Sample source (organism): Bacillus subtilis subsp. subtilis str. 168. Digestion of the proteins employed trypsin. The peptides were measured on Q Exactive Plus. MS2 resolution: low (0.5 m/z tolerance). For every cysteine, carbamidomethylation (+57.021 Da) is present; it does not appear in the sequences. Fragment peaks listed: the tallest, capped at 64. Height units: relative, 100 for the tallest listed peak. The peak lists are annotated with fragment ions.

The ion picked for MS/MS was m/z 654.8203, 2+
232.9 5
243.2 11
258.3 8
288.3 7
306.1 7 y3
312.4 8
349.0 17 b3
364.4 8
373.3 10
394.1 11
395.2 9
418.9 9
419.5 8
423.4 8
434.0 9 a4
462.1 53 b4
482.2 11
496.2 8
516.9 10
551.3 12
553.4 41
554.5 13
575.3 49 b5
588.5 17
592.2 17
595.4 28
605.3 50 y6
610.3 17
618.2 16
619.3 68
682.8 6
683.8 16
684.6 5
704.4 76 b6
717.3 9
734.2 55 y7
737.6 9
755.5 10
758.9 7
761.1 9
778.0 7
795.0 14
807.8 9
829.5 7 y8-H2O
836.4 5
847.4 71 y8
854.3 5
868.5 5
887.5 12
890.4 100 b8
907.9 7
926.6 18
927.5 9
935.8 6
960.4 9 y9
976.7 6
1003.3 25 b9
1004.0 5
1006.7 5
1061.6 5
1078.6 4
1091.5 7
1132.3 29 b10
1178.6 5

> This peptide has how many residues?
12 amino acid residues.

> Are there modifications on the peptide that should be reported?
The answer is no.

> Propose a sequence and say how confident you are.
GQYILEGEIESA (high)

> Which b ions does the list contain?
b3, b4, b5, b6, b8, b9 and b10.